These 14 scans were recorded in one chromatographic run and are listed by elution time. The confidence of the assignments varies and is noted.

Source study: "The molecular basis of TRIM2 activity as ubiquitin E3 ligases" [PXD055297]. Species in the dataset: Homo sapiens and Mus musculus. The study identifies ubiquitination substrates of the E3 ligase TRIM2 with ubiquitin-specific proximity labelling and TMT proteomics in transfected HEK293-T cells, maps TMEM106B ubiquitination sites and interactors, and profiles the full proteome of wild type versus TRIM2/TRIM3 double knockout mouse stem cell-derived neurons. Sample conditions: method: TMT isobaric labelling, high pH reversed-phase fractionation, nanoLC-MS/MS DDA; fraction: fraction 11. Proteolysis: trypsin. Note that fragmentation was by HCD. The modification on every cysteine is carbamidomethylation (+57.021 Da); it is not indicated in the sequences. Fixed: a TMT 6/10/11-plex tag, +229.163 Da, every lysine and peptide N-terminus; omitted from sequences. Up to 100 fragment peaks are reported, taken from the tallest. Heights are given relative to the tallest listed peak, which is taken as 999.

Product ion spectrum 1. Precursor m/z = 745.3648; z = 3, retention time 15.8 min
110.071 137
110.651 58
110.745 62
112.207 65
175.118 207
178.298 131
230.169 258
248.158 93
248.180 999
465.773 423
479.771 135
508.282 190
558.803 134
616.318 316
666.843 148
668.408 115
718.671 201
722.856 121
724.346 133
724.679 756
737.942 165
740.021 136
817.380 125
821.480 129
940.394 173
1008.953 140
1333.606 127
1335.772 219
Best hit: not identified

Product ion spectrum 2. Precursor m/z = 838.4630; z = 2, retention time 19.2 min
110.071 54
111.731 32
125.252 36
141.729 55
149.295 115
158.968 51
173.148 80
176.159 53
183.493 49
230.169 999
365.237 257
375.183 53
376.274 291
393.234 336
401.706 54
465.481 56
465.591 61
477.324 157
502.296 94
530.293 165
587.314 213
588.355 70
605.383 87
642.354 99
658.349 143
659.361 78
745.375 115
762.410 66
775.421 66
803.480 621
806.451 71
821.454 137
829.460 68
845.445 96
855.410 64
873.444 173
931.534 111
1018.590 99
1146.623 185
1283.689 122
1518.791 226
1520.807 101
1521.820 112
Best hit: no confident match

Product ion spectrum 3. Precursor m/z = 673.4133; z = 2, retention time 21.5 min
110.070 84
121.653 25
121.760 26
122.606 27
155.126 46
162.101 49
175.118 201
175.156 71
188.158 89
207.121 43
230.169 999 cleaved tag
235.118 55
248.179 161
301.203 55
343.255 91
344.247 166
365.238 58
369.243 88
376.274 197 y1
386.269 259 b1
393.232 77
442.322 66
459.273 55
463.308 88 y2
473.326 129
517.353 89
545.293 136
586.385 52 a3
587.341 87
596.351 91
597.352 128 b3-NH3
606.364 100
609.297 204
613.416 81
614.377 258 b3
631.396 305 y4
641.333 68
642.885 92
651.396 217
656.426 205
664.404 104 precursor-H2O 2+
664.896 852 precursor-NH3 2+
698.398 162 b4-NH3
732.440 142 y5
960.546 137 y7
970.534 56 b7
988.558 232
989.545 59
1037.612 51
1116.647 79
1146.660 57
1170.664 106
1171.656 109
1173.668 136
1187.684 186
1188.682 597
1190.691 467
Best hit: RVETPASK, probability 60%

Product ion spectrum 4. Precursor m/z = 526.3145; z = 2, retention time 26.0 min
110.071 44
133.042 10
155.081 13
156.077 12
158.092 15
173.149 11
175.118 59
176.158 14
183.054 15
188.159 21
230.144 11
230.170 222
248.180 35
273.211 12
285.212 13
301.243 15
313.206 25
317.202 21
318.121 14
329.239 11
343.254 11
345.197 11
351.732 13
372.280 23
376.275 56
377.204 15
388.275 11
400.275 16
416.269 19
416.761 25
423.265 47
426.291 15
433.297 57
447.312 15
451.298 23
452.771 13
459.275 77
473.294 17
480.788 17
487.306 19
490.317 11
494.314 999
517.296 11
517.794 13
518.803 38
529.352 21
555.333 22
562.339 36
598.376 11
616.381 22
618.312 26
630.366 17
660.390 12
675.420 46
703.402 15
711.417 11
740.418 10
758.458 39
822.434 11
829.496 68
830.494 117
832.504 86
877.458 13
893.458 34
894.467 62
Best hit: no confident match

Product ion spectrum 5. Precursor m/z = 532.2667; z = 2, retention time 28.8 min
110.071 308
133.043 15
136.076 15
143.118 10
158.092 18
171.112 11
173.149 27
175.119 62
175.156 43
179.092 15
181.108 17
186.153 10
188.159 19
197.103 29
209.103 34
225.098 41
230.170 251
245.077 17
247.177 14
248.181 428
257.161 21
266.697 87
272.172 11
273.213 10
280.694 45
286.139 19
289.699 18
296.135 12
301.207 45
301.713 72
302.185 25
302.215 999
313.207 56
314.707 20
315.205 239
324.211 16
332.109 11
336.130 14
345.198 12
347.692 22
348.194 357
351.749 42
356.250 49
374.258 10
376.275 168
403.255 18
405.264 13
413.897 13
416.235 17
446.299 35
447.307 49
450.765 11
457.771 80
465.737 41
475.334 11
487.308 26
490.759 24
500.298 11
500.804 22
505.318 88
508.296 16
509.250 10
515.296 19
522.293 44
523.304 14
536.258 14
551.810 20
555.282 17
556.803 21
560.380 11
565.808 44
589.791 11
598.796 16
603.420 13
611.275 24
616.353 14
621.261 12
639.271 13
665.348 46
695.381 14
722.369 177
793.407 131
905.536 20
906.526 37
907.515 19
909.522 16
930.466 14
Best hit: no reliable match

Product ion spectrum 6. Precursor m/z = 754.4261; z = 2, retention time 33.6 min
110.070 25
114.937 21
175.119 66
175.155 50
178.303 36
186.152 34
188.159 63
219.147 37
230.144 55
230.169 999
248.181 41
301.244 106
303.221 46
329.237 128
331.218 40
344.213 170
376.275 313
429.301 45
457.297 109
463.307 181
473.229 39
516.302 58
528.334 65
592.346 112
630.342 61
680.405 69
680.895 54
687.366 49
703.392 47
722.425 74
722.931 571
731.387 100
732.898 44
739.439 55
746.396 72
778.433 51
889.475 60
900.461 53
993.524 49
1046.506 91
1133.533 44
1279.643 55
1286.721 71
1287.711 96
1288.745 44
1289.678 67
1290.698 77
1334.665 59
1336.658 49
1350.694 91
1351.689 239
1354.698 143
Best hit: none found

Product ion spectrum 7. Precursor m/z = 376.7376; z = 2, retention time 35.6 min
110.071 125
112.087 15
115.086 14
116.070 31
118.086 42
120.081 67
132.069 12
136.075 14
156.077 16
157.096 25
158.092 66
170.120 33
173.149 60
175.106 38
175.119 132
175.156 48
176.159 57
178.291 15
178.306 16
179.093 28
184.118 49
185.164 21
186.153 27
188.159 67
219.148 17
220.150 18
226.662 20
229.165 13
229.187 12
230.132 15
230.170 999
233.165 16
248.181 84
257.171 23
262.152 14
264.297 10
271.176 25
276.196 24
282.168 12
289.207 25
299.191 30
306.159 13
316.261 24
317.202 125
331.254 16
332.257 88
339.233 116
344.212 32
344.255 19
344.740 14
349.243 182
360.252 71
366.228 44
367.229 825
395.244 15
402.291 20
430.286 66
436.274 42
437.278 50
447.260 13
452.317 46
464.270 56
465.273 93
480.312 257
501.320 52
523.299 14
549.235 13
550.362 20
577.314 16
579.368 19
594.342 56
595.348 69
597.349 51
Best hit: none found

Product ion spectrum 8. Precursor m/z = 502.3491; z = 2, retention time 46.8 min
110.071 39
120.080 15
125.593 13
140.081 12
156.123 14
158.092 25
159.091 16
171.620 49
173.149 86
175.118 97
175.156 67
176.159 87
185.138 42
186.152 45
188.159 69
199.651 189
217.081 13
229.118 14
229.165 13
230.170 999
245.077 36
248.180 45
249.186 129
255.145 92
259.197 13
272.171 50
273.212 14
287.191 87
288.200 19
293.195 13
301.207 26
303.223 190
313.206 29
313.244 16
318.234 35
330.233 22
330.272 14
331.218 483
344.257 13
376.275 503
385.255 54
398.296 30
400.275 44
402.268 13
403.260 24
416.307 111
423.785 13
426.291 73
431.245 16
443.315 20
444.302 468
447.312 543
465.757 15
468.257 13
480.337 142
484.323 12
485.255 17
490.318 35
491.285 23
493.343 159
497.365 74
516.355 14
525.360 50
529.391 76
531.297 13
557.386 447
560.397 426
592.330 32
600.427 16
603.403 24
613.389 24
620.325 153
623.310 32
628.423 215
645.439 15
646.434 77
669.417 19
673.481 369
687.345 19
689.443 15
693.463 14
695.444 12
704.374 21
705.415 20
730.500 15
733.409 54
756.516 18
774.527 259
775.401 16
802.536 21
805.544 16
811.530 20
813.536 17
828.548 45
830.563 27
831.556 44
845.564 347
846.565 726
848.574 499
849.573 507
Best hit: unknown

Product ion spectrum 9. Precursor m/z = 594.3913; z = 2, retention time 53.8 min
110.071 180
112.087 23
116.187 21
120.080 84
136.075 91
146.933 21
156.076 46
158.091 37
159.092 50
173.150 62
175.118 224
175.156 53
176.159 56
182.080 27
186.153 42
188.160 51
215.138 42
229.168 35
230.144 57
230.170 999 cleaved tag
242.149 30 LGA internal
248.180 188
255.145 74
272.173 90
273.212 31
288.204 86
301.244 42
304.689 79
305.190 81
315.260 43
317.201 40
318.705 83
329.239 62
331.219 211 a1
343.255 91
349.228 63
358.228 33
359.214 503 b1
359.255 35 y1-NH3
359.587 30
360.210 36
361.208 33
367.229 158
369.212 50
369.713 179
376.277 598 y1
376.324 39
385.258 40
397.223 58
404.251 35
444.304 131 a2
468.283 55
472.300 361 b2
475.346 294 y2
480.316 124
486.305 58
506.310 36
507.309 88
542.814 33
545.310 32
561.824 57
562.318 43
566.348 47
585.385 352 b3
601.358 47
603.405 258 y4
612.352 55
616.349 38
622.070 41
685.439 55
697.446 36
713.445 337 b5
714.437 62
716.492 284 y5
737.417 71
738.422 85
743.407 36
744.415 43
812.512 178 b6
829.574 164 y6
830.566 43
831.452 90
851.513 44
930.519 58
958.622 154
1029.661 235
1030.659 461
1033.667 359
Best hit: EILGAVK, probability 25% or ELLGAVK, probability 25%

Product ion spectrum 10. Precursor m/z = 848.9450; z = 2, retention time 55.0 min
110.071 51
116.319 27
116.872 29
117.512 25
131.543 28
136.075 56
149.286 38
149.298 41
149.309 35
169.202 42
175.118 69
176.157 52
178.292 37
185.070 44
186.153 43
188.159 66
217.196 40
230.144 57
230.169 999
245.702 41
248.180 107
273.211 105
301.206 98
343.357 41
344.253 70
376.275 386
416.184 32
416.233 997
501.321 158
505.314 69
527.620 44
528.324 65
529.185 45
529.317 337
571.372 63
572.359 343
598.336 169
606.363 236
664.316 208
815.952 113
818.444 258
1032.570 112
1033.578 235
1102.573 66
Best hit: none found

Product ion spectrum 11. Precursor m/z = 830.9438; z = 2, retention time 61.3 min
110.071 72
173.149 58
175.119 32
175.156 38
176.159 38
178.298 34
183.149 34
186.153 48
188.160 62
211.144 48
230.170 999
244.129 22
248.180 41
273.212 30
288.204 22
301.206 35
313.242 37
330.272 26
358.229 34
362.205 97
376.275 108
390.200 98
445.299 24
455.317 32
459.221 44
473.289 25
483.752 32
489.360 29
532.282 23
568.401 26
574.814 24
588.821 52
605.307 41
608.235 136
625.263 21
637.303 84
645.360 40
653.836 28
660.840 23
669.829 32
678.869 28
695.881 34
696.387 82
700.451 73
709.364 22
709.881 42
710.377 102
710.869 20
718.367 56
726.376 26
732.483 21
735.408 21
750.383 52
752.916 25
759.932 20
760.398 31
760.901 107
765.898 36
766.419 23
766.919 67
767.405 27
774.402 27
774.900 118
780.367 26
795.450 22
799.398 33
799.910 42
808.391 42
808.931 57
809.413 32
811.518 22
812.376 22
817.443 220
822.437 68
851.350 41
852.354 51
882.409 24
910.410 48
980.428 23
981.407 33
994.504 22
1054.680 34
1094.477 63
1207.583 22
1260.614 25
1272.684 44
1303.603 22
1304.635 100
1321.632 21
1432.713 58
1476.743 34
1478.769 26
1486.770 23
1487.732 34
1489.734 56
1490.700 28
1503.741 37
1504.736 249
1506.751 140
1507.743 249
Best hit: unassigned

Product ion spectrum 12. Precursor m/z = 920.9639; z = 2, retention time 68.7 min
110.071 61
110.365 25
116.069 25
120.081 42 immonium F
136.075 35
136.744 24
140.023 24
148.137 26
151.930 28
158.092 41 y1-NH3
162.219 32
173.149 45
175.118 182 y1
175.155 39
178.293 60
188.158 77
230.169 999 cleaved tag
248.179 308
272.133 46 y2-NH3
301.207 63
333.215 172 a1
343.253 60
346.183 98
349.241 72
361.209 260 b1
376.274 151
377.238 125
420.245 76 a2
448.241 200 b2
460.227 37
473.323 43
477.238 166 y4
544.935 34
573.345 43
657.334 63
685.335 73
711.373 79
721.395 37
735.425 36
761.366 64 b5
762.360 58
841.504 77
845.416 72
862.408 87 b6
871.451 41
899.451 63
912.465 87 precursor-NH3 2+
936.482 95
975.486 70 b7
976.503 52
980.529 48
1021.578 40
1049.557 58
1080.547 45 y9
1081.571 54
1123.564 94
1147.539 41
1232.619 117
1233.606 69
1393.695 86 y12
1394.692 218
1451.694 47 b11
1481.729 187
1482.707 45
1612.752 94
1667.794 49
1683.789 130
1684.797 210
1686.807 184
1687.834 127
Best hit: MSPSETLFLESTNR, probability 60%

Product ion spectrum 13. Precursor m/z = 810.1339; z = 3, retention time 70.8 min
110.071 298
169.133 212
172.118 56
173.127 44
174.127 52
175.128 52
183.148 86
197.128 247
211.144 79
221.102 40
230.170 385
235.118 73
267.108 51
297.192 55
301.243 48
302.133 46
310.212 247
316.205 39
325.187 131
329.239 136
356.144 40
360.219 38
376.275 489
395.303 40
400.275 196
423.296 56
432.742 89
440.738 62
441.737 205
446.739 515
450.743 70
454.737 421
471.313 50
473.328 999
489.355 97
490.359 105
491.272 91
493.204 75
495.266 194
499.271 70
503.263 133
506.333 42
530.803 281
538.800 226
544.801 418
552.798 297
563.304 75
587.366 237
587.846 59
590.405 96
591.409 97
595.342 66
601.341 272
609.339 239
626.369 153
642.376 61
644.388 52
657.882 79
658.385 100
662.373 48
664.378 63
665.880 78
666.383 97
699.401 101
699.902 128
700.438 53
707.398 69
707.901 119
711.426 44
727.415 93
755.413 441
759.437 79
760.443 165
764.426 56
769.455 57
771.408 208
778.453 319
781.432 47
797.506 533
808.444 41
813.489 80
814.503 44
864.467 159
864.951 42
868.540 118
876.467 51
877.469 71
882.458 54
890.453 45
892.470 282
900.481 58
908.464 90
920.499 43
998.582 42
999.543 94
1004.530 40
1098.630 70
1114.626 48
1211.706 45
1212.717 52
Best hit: no confident match

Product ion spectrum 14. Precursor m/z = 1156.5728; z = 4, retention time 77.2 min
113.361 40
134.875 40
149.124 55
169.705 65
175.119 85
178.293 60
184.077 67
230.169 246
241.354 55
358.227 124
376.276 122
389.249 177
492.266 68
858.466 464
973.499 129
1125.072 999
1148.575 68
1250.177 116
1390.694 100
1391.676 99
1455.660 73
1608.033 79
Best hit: no reliable match